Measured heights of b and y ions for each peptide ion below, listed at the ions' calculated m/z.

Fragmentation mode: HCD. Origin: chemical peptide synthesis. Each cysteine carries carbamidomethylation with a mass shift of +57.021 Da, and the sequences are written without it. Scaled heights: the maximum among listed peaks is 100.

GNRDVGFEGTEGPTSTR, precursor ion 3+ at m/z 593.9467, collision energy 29
175.119 = 5 (y1)
276.167 = 5 (y2)
281.153 = 20 (y5++)
309.664 = 3 (y6++)
328.173 = 1 (b3)
363.199 = 12 (y3)
373.683 = 3 (b7++)
374.185 = 2 (y7++)
424.709 = 3 (y8++)
438.204 = 4 (b8++)
443.200 = 7 (b4)
453.220 = 2 (y9++)
464.246 = 10 (y4)
466.715 = 4 (b9++)
517.239 = 4 (b10++)
517.741 = 2 (y10++)
542.268 = 10 (b5)
561.299 = 52 (y5)
599.290 = 17 (b6)
610.271 = 1 (b12++)
618.321 = 100 (y6)
746.358 = 30 (b7)
747.363 = 46 (y7)
848.411 = 10 (y8)
875.401 = 32 (b8)
905.432 = 23 (y9)
932.422 = 15 (b9)
1033.470 = 7 (b10)
1034.475 = 8 (y10)
1162.512 = 6 (b11)
1219.534 = 5 (b12)

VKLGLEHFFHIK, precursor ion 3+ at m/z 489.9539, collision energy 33
147.113 = 31 (y1)
228.171 = 14 (b2)
260.197 = 20 (y2)
341.255 = 5 (b3)
346.200 = 1 (y5++)
389.235 = 3 (b7++)
397.256 = 12 (y3)
414.729 = 14 (y6++)
462.769 = 1 (b8++)
479.251 = 8 (y7++)
535.793 = 6 (y8++)
544.324 = 12 (y4)
564.303 = 40 (y9++)
604.832 = 7 (b10++)
620.846 = 100 (y10++)
661.374 = 3 (b11++)
684.893 = 31 (y11++)
691.393 = 17 (y5)
777.462 = 2 (b7)
828.452 = 12 (y6)
957.494 = 6 (y7)
1070.578 = 2 (y8)
1071.599 = 2 (b9)
1127.600 = 3 (y9)

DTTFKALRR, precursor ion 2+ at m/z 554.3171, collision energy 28
175.119 = 32 (y1)
217.082 = 2 (b2)
322.222 = 2 (y5++)
395.756 = 4 (y6++)
444.304 = 2 (y3)
446.280 = 7 (y7++)
496.804 = 100 (y8++)
515.341 = 7 (y4)
643.436 = 4 (y5)
664.330 = 3 (b6)
933.515 = 20 (b8)

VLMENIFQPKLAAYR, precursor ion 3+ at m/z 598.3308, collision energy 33
175.119 = 11 (y1)
213.160 = 65 (b2)
338.182 = 4 (y2)
344.200 = 3 (b3)
361.221 = 2 (y6++)
409.219 = 7 (y3)
409.748 = 15 (y7++)
473.243 = 1 (b4)
473.777 = 2 (y8++)
480.257 = 15 (y4)
547.311 = 22 (y9++)
587.286 = 1 (b5)
593.341 = 15 (y5)
603.853 = 12 (y10++)
660.875 = 33 (y11++)
700.370 = 1 (b6)
721.436 = 5 (y6)
725.396 = 38 (y12++)
790.916 = 59 (y13++)
818.488 = 100 (y7)
847.458 = 9 (y14++)
946.547 = 25 (y8)
1093.615 = 36 (y9)
1206.699 = 3 (y10)
1320.742 = 3 (y11)
1449.785 = 1 (y12)

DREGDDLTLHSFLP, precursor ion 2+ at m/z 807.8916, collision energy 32
116.071 = 11 (y1)
229.155 = 6 (y2)
451.696 = 2 (b8++)
573.226 = 10 (b5)
576.768 = 58 (b10++)
600.314 = 2 (y5)
620.284 = 100 (b11++)
688.253 = 16 (b6)
693.818 = 33 (b12++)
750.360 = 25 (b13++)
801.337 = 5 (b7)
902.385 = 12 (b8)
1015.469 = 39 (b9)
1152.528 = 3 (b10)
1239.560 = 1 (b11)
1386.628 = 1 (b12)

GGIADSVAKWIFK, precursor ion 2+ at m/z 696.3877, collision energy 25
147.113 = 43 (y1)
228.134 = 38 (b3)
294.181 = 100 (y2)
299.171 = 15 (b4)
407.265 = 9 (y3)
414.198 = 18 (b5)
493.259 = 4 (b10++)
501.230 = 6 (b6)
547.306 = 18 (y9++)
582.824 = 58 (y10++)
593.345 = 34 (y4)
600.299 = 7 (b7)
639.366 = 20 (y11++)
667.877 = 21 (y12++)
671.336 = 7 (b8)
721.440 = 20 (y5)
792.477 = 43 (y6)
799.431 = 14 (b9)
891.545 = 16 (y7)
978.577 = 35 (y8)
985.510 = 30 (b10)
1093.604 = 34 (y9)
1098.594 = 69 (b11)
1164.641 = 25 (y10)
1245.663 = 19 (b12)

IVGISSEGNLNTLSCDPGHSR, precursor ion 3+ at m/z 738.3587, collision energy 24
175.119 = 2 (y1)
213.160 = 35 (b2)
262.151 = 3 (y2)
270.181 = 29 (b3)
277.146 = 8 (y5++)
383.265 = 8 (b4)
399.210 = 1 (y3)
414.674 = 1 (y7++)
456.231 = 1 (y4)
458.191 = 2 (y8++)
470.297 = 2 (b5)
514.733 = 2 (y9++)
553.284 = 30 (y5)
565.256 = 1 (y10++)
622.278 = 3 (y11++)
668.311 = 6 (y6)
678.820 = 2 (y12++)
686.372 = 1 (b7)
735.841 = 2 (y13++)
764.352 = 14 (y14++)
828.342 = 4 (y7)
828.873 = 8 (y15++)
857.436 = 1 (b9)
872.389 = 21 (y16++)
915.374 = 15 (y8)
915.905 = 79 (y17++)
970.520 = 1 (b10)
972.447 = 6 (y18++)
976.463 = 1 (b19++)
1000.958 = 100 (y19++)
1028.458 = 4 (y9)
1050.492 = 7 (y20++)
1084.563 = 1 (b11)
1129.505 = 3 (y10)
1185.611 = 1 (b12)
1243.548 = 4 (y11)
1356.632 = 1 (y12)
1385.727 = 1 (b14)
1527.697 = 1 (y14)
1660.785 = 1 (b16)

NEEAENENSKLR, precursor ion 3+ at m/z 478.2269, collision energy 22
175.119 = 1 (y1)
244.093 = 24 (b2)
252.169 = 1 (y4++)
288.203 = 1 (y2)
309.190 = 2 (y5++)
373.135 = 7 (b3)
373.711 = 2 (y6++)
416.298 = 1 (y3)
430.733 = 13 (y7++)
444.173 = 1 (b4)
495.254 = 17 (y8++)
503.330 = 1 (y4)
530.773 = 57 (y9++)
573.215 = 1 (b5)
595.294 = 100 (y10++)
617.373 = 1 (y5)
659.815 = 11 (y11++)
687.258 = 1 (b6)
746.416 = 1 (y6)
860.458 = 1 (y7)
989.501 = 1 (y8)

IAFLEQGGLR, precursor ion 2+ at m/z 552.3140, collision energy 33
175.119 = 6 (y1)
185.128 = 51 (b2)
265.656 = 1 (y5++)
330.177 = 1 (y6++)
332.197 = 31 (b3)
345.224 = 4 (y3)
386.719 = 4 (y7++)
402.246 = 24 (y4)
445.281 = 2 (b4)
460.253 = 10 (y8++)
495.772 = 1 (y9++)
530.305 = 44 (y5)
574.324 = 1 (b5)
659.347 = 100 (y6)
702.382 = 1 (b6)
772.431 = 69 (y7)
919.500 = 82 (y8)
990.537 = 38 (y9)

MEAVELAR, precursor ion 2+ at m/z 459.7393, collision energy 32
175.119 = 12 (y1)
246.156 = 5 (y2)
261.090 = 40 (b2)
294.179 = 1 (y5++)
332.127 = 18 (b3)
359.240 = 15 (y3)
431.196 = 1 (b4)
488.283 = 32 (y4)
560.238 = 1 (b5)
587.351 = 27 (y5)
658.388 = 100 (y6)
787.431 = 37 (y7)